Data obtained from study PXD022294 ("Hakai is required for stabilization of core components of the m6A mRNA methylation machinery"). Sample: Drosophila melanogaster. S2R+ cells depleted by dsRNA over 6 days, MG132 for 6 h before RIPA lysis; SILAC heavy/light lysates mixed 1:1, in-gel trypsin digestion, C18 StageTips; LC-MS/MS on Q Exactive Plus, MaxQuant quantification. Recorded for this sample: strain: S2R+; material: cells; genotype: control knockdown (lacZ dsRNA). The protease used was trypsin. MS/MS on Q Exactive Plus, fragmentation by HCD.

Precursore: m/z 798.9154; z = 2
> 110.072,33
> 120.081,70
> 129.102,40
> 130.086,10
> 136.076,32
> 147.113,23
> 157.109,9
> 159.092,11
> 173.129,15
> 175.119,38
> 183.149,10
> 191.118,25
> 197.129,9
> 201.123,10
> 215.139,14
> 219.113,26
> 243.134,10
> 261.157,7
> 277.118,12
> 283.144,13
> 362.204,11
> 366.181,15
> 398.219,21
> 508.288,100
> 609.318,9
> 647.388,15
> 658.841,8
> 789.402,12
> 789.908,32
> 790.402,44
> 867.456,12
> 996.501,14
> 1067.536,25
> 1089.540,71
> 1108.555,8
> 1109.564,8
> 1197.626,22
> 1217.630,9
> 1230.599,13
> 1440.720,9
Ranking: {"RTLYVC[Nethylmaleimide]LDYGLR": "90%"}
Formula: C72H113N19O20S | Monoisotopic mass: 1595.8130 Da | Precursor error: +2.0 ppm | Share of listed intensity explained: 38% | Measured neutral mass: 1595.816 Da | Order not fixed by the main ion series: T2-D8, Y9-L11
Peaks accounted for:
> 110.072,33 ?
> 120.081,70 ?
> 129.102,40 ?
> 130.086,10 ?
> 136.076,32 Imm-Y
> 147.113,23 ?
> 157.109,9 y1-18
> 159.092,11 ?
> 173.129,15 ?
> 175.119,38 y1
> 183.149,10 ?
> 191.118,25 ?
> 197.129,9 ?
> 201.123,10 ?
> 215.139,14 ?
> 219.113,26 ?
> 243.134,10 ?
> 261.157,7 ?
> 277.118,12 ?
> 283.144,13 ?
> 362.204,11 ?
> 366.181,15 ?
> 398.219,21 ?
> 508.288,100 y4
> 609.318,9 ?
> 647.388,15 ?
> 658.841,8 ?
> 789.402,12 ?
> 789.908,32 parent-18(2+)
> 790.402,44 parent-17(2+)
> 867.456,12 ?
> 996.501,14 ?
> 1067.536,25 ?
> 1089.540,71 b8
> 1108.555,8 ?
> 1109.564,8 ?
> 1197.626,22 ?
> 1217.630,9 ?
> 1230.599,13 ?
> 1440.720,9 y11